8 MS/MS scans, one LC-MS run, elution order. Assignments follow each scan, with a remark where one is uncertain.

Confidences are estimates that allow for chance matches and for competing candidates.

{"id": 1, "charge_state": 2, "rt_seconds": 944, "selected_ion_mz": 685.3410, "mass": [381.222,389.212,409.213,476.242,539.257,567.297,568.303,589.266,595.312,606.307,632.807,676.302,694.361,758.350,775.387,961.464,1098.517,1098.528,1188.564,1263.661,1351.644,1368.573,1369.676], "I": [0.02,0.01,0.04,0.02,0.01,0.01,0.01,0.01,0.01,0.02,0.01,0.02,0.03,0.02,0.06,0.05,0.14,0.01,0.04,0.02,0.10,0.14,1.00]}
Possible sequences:
1. GTIHWVEASNAGK - 0.90
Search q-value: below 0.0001
Stretches of unproven order: G1-T2, E7-A8, N10-K13
Peak assignments:
ion	m/z
precursor	1369.676
y8	775.387
y9	961.464
b4	409.213
b6	694.361
y5	476.242
y11^2+	606.307
a4	381.222
b10-H2O^2+	539.257
y10	1098.528
y4	389.212

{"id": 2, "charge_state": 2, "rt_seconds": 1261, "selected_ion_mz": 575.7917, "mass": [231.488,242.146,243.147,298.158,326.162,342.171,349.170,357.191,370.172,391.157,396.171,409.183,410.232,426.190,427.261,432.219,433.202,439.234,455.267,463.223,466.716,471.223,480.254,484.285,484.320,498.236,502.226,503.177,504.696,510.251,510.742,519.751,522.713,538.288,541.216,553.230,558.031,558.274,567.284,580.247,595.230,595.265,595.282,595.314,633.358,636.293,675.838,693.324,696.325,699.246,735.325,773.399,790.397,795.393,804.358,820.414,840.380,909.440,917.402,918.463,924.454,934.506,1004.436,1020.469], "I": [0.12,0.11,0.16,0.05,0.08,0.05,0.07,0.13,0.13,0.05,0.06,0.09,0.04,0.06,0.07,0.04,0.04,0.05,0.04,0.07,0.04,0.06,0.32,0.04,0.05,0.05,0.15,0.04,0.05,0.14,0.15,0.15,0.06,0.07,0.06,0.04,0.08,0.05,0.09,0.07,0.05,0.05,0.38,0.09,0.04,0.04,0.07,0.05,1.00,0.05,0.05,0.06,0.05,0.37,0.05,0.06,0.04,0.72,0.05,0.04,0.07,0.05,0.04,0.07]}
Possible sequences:
1. IQNVTDASFR - 0.99
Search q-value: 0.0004
Stretches of unproven order: I1-Q2, A7-R10
Peak assignments:
ion	m/z
y6	696.325
y8	909.440
y5	595.282
y7	795.393
y4	480.254
y9-NH3^2+	510.742
y9-H2O^2+	510.251
b2	242.146
precursor-NH3^2+	567.284
b5-H2O	538.288
y9-NH3	1020.469
a4	427.261
y4-NH3	463.223
b4	455.267

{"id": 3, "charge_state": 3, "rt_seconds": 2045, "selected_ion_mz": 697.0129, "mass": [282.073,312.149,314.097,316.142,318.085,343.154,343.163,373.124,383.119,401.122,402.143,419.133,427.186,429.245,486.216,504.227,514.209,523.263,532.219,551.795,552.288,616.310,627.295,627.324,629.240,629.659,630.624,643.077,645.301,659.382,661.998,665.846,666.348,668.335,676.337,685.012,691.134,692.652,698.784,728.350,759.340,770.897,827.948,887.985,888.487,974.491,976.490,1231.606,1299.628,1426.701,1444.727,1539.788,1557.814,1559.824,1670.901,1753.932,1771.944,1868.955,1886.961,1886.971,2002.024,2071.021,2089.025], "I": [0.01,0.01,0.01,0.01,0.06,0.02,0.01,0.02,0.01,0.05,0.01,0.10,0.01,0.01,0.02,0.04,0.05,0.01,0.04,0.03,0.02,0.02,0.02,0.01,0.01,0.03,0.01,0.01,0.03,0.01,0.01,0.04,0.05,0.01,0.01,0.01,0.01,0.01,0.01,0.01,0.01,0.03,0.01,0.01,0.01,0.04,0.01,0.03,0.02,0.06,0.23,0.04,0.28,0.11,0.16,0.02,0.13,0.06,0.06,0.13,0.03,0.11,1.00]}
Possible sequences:
1. SDDTLLNVEKGEEERLNK - 0.99
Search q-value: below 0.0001
Stretches of unproven order: G11-E13, E14-K18
Peak assignments:
ion	m/z
precursor	2089.025
y13	1557.814
y12	1444.727
y14	1670.901
y16	1886.971
y15	1771.944
b4	419.133
y12-H2O	1426.701
y16-H2O	1868.955
b3	318.085
y11^2+ 13C	666.348
b5-H2O	514.209
b4-H2O	401.122
b5	532.219
y11^2+	665.846
y8	974.491
a5	504.227
y13-H2O	1539.788
y16^3+	629.659
y13-NH3^2+	770.897
b6	645.301
y10	1231.606
y9^2+	551.795
y17	2002.024
y15-H2O	1753.932
y10^2+	616.310
b6-H2O	627.295
b7	759.340
y5	659.382

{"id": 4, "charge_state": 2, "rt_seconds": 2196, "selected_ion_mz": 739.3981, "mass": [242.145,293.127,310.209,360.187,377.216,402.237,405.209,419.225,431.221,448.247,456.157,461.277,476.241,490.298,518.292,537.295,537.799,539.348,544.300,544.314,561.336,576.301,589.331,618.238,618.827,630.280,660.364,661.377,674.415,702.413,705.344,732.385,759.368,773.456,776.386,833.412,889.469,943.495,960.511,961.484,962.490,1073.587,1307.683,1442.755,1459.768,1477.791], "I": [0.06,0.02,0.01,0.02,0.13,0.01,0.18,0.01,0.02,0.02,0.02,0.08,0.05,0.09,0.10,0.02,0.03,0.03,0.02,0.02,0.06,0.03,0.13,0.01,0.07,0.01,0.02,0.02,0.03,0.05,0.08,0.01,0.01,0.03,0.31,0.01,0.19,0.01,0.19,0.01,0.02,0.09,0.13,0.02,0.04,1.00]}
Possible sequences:
1. GLAYIAIAEDGTRK - 0.99
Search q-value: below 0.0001
Stretches of unproven order: G1-L2, G11-K14
Peak assignments:
ion	m/z
precursor	1477.791
y7	776.386
y9	960.511
y8	889.469
b4	405.209
a4	377.216
y12	1307.683
b6	589.331
b5	518.292
y10	1073.587
a5	490.298
y6	705.344
y4	461.277
y11^2+	618.827
b3	242.145
a6	561.336
b7	702.413
y10^2+ 13C	537.799
a7	674.415
y5	576.301
b8	773.456
y10^2+	537.295
int AYIA	419.225
y7-NH3	759.368
y9-NH3	943.495

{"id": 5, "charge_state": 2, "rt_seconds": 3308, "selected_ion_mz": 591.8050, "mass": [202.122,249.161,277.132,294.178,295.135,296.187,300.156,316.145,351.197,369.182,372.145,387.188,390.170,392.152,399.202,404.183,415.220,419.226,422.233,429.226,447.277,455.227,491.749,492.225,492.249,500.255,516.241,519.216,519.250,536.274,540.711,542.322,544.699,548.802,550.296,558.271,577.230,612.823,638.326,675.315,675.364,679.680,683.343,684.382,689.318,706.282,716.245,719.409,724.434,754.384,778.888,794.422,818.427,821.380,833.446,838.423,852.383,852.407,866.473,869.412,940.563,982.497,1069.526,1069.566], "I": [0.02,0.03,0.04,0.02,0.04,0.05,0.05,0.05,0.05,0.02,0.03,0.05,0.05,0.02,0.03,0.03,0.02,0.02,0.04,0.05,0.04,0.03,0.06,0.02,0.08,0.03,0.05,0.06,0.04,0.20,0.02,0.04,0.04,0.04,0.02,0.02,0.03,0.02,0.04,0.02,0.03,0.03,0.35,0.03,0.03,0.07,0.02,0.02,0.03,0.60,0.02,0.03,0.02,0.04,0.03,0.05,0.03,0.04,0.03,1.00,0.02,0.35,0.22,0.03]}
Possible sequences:
1. ISIDAFNAGFK - 0.99
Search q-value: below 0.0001
Stretches of unproven order: F10-K11
Peak assignments:
ion	m/z
y8	869.412
y7	754.384
y9	982.497
y6	683.343
y10	1069.526
y5	536.274
y9^2+	491.749
int SID	316.145
int FNAG	390.170
b4	429.226
y3	351.197
y4	422.233
y5-NH3	519.250
y8-NH3	852.383
y2	294.178
y7-NH3^2+	369.182

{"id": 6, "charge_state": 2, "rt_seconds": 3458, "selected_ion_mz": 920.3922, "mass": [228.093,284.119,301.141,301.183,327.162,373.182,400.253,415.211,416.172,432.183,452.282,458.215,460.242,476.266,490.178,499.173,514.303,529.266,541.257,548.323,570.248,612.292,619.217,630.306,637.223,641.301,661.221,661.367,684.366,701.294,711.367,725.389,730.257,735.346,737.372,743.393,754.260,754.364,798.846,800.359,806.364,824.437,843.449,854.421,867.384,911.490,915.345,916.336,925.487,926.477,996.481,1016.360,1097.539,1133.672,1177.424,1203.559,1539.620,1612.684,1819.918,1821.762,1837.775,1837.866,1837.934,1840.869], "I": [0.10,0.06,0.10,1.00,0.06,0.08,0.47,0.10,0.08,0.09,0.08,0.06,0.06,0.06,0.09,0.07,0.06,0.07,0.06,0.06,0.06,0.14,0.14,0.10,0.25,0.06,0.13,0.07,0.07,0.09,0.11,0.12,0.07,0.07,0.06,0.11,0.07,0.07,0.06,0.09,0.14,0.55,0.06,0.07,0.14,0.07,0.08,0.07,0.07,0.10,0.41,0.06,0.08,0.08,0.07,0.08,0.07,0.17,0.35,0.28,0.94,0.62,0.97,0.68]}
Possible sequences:
1. GTSMMEDYTYNFVPGK - 0.90
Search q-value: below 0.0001
Stretches of unproven order: G1-E6, D7-Y8, N11-F12, P14-K16
Peak assignments:
ion	m/z
y3	301.183
y7	824.437
y4	400.253
b6	637.223
b6-H2O	619.217
b3-H2O	228.093
b5-H2O	490.178
y10	1203.559
b13	1539.620
y8	925.487
y6	661.367
b9	1016.360

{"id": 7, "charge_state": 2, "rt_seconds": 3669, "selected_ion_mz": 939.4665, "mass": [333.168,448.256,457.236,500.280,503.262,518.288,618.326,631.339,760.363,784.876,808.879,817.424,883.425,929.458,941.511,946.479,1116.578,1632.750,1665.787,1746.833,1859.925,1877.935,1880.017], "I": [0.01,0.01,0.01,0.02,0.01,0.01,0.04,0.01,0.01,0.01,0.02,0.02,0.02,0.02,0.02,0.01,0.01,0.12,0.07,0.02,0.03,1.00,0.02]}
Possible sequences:
1. IVFSAEDAVEWAARGEK - 0.90
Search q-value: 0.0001
Stretches of unproven order: I1-V2, F3-A5, E6-D7, A8-V9, W11-K17
Peak assignments:
ion	m/z
precursor	1877.935
y15	1665.787
y7	817.424
y8-NH3	929.458
y16-H2O	1746.833
b5-H2O	500.280
b5	518.288
y8	946.479
y10	1116.578

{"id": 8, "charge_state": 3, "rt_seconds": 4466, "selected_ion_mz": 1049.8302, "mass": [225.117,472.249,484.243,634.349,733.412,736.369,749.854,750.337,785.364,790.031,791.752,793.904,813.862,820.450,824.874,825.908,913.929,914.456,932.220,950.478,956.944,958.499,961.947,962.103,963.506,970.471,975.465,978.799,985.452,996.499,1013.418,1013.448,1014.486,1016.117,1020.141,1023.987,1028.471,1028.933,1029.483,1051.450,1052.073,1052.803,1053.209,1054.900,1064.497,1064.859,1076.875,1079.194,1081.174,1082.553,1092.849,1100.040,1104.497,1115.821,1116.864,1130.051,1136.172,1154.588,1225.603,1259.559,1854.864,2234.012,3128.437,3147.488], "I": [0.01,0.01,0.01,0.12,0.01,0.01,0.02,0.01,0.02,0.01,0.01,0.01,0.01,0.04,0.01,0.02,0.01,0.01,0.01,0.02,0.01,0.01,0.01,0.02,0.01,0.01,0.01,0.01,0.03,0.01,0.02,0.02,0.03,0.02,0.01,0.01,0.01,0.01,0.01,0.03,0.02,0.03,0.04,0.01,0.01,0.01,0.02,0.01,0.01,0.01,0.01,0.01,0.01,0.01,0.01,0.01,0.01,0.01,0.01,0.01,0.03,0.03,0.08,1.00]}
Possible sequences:
1. VYTDDSAAYRDIQAGNLDVMESVPAAFTK - 0.60
Peak assignments:
ion	m/z
y6	634.349
y8	820.450
b14^2+	785.364
b13^2+	749.854
b15^2+	813.862
y4-NH3^2+	225.117
y7	733.412
y21-NH3^2+	1154.588
y23-NH3^2+	1225.603

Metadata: Peptides were produced with trypsin as the protease.